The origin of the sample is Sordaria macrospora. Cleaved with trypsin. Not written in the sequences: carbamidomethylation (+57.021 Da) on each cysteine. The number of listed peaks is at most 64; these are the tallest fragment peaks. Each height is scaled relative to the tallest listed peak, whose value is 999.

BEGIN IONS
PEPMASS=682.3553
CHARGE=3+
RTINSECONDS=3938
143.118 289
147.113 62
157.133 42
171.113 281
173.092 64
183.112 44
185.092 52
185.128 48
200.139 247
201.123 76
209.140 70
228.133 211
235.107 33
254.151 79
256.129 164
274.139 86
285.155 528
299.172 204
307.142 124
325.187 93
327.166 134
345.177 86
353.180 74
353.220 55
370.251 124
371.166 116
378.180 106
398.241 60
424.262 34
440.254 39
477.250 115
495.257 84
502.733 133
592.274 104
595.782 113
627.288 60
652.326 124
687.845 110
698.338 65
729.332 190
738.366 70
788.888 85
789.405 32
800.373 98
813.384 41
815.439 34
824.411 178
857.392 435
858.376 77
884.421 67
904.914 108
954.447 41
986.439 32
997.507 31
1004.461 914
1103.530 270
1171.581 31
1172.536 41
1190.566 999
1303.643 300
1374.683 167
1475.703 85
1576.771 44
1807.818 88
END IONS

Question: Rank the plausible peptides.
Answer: VANLATTAISVFGAHDVACK, firm, 99%

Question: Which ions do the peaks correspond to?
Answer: 143.118 a2 | 147.113 y1 | 157.133 LA-28 internal | 171.113 b2 | 173.092 AT internal | 183.112 IS-18 internal | 185.128 LA internal | 200.139 NL-28 internal | 201.123 IS internal | 228.133 NL internal | 256.129 ATT-18 internal | 274.139 ATT internal | 285.155 b3 | 299.172 ANL internal | 307.142 y2 | 345.177 ATTA internal | 378.180 y3 | 398.241 b4 | 477.250 y4 | 502.733 y9^2+ | 592.274 y5 | 595.782 y11^2+ | 652.326 y12^2+ | 687.845 y13^2+ | 729.332 y6 | 738.366 y14^2+ | 788.888 y15^2+ | 800.373 y7 | 824.411 y16^2+ | 857.392 y8 | 986.439 y9-18 | 1004.461 y9 | 1103.530 y10 | 1172.536 y11-18 | 1190.566 y11 | 1303.643 y12 | 1374.683 y13 | 1576.771 y15

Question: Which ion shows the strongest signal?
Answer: m/z 1190.566 is labelled y11, which refers to the last 11 residues (SVFGAHDVACK), charge 1+.

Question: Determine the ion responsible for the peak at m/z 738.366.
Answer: m/z: 738.366 | Ion: y14^2+ | Description: the last 14 residues (TAISVFGAHDVACK), charge 2+